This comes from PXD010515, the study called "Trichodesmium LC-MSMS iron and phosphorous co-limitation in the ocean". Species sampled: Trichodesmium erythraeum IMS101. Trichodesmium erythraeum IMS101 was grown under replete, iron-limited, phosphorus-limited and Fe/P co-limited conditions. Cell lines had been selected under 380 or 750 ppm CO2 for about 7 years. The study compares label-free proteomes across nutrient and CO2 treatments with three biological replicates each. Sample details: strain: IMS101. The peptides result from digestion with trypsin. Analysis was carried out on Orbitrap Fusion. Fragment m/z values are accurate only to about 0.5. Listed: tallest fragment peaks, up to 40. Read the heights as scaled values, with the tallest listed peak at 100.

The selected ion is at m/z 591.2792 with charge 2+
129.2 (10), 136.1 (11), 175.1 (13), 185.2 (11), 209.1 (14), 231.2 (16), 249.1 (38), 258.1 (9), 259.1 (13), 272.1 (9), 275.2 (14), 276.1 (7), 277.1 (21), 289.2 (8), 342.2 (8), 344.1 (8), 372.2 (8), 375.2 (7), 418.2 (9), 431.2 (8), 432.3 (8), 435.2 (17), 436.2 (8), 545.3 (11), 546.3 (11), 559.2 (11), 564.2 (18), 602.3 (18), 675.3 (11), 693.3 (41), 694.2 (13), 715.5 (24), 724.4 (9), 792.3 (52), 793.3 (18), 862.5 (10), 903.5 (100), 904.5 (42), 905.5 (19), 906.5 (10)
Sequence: EFIVEEC[+57.0215]QK
Confidence: very high, 99%
Chemical formula: C51H80N12O18S | Monoisotopic mass: 1180.5434 Da | Explained intensity: 45% | Backbone bonds with an ion: 6 of 8 | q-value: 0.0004 | Protein: Iron-sulfur cluster carrier protein (Tery_1165, Q116P8) | Position in protein: 57-65 | Organism: Trichodesmium erythraeum | Neutral mass: 1180.544 Da
Explained peaks: a2 = 249.1; y2-NH3 = 258.1; b2-H2O = 259.1; y2 = 275.2; b2 = 277.1; b3-H2O = 372.2; y3-NH3 = 418.2; y3 = 435.2; y4 = 564.2; y5-H2O = 675.3; y5 = 693.3; y5 M+1 = 694.2; y6 = 792.3; y6 M+1 = 793.3; y7 = 905.5; y7 M+1 = 906.5